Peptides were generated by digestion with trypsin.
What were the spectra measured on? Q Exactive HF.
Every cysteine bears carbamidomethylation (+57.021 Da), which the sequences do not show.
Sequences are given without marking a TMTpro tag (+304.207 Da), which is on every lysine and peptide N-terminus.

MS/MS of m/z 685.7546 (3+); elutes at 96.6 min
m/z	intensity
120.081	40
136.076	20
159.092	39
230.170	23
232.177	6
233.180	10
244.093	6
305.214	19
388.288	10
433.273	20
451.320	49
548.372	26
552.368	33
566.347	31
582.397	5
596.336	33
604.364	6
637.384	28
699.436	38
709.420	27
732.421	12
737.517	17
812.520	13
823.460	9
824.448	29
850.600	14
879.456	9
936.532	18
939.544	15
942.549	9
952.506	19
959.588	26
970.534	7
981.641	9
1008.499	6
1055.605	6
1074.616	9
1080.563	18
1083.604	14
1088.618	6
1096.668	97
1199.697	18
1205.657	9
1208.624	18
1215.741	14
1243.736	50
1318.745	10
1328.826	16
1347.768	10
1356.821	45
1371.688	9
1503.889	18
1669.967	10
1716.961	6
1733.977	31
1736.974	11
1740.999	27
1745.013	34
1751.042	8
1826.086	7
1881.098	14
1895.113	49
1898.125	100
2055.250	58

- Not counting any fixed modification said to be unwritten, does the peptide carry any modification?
  Negative.

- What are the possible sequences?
  KLMDFLFTK
Match confidence: 99%

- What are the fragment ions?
  120.081 imm. F
305.214 cleaved tag
451.320 y_1+
552.368 y_2+
699.436 y_3+
737.517 b_1+
812.520 y_4+
850.600 b_2+
959.588 y_5+
981.641 b_3+
1074.616 y_6+
1096.668 b_4+
1205.657 y_7+
1215.741 a_5+
1243.736 b_5+
1318.745 y_8+
1328.826 a_6+
1356.821 b_6+
1503.889 b_7+
2055.250 precursor+

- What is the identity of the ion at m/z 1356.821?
  The ion at m/z 1356.821 is b_6+, corresponding to the first 6 residues (KLMDFL), charge 1+.

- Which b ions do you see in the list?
  b1, b2, b3, b4, b5, b6 and b7.

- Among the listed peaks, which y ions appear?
  y1, y2, y3, y4, y5, y6, y7 and y8.